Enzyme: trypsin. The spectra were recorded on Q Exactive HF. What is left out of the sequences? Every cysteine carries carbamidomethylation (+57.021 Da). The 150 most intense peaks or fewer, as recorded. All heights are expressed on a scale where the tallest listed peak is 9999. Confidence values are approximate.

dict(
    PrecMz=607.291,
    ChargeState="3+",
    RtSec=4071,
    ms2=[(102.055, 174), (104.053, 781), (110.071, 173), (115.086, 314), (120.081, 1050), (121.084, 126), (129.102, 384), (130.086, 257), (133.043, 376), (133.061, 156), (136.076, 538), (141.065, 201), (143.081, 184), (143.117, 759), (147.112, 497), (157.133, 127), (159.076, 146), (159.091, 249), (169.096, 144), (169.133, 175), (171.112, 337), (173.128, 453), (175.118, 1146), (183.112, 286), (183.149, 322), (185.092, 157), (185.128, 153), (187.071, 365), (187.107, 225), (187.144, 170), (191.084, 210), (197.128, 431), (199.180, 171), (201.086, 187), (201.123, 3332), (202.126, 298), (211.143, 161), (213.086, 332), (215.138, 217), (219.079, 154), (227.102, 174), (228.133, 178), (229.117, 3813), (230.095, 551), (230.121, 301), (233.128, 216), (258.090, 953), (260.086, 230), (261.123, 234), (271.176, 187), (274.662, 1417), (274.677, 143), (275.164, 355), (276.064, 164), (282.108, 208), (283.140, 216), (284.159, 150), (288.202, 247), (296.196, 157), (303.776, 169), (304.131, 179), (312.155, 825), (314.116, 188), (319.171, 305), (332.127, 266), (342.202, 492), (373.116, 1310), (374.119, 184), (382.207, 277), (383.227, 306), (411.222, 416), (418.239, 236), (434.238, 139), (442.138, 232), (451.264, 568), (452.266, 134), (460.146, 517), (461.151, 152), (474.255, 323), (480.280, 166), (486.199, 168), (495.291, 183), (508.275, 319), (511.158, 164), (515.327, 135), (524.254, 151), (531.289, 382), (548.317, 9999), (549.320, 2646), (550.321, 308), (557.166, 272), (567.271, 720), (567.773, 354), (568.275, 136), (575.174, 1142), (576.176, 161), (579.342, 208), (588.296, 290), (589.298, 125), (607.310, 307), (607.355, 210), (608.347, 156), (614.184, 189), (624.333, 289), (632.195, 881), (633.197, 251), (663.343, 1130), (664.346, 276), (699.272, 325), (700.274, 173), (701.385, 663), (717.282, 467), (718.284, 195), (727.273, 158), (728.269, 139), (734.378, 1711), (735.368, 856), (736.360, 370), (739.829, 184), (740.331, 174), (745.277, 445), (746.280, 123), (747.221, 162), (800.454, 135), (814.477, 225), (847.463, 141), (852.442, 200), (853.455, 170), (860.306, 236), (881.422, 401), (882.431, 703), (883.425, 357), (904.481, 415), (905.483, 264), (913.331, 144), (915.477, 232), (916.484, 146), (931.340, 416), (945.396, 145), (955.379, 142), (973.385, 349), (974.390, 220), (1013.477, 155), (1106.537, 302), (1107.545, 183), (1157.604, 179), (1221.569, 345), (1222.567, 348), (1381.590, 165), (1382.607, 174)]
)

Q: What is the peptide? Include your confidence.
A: DLLPCDSDGLADPYIR
Estimated confidence: almost certain, 99%

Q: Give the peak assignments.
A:
133.043,imm. C(cam)
136.076,imm. Y
143.117,internal GL-CO
157.133,internal LA-CO
159.076,internal AD-CO
171.112,internal GL
175.118,y1
183.149,internal LP-CO
185.092,internal DP-CO
185.128,internal LA
187.071,internal AD
201.123,a2
202.126,a2 isotope
211.143,internal LP
213.086,internal DP
229.117,b2
230.095,internal PC-CO
230.121,b2 isotope
233.128,internal PY-CO
258.090,internal PC
260.086,internal SDG
261.123,internal PY
271.176,y2-NH3
274.662,y4++
275.164,y4++ isotope
276.064,internal CD
288.202,y2
342.202,b3
373.116,internal PCD
374.119,internal PCD isotope
434.238,y3-NH3
451.264,y3
452.266,y3 isotope
460.146,internal PCDS
461.151,internal PCDS isotope
486.199,internal LPCD
531.289,y4-NH3
548.317,y4
549.320,y4 isotope
550.321,y4 2nd isotope
575.174,internal PCDSD
576.176,internal PCDSD isotope
632.195,internal PCDSDG
633.197,internal PCDSDG isotope
663.343,y5
664.346,y5 isotope
734.378,y6
739.829,y13++
740.331,y13++ isotope
847.463,y7
904.481,y8
905.483,y8 isotope
945.396,a9
955.379,b9-H2O
973.385,b9
974.390,b9 isotope
1106.537,y10
1107.545,y10 isotope
1221.569,y11
1222.567,y11 isotope
1381.590,y12

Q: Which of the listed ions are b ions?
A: b2, b3 and b9.